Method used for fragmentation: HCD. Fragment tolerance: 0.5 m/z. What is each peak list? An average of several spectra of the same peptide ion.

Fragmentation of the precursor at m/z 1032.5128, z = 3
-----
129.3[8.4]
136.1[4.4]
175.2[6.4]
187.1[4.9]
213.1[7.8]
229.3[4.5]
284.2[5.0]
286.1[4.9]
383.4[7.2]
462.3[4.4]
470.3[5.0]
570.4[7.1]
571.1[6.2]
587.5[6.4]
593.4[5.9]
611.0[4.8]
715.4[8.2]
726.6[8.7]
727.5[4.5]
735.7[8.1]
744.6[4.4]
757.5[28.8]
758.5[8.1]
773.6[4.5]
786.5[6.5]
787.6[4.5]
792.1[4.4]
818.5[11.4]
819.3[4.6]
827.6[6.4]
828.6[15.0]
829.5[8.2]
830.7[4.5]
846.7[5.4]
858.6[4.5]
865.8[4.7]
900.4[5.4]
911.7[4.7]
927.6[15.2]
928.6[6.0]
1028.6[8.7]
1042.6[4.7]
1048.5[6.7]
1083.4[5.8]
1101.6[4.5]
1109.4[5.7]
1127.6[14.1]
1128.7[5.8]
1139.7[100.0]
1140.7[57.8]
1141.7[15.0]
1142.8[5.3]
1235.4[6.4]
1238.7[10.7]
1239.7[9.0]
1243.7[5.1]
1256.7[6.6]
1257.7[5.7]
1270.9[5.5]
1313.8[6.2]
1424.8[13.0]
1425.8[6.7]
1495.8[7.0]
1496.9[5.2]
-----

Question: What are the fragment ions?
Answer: 175.2 y1 +R, 462.3 y4 +SEA, 757.5 y7 +PVV, 828.6 y8 +A, 927.6 y9 +V, 1042.6 y10 +D, 1139.7 y11 +P, 570.4 y11^2+, 1424.8 y14 +GEV, 1495.8 y15 +A, 286.1 b2 +ER, 187.1 b3^2+ +S, 715.4 b7, 786.5 b8 +A, 900.4 b9 +N, 1028.6 b11 +GA, 1127.6 b12 +V, 1256.7 b13 +E, 1313.8 b14 +G, 744.6 b16^2+ +SS, 229.3 y2-NH3, 911.7 y19-H2O^2+, 470.3 b4-H2O, 735.7 b16-H2O^2+, 792.1 b17-H2O^2+, 827.6 b18-H2O^2+, 1238.7 y12 or b13-H2O, 758.5 y7 13C, 829.5 y8 13C, 928.6 y9 13C, 1128.7 b12 13C, 1140.7 y11 13C, 1257.7 b13 13C, 1496.9 y15 13C

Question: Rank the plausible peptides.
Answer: ERSDGGLANGAVEGSSIAGEVPDVAPVVSEAR
Match confidence: very strong

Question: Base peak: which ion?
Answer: The ion observed at m/z 1139.7 is y11. It represents the last 11 residues (PDVAPVVSEAR), charge 1+.

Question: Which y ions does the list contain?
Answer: y1, y4, y7, y8, y9, y10, y11, y14 and y15.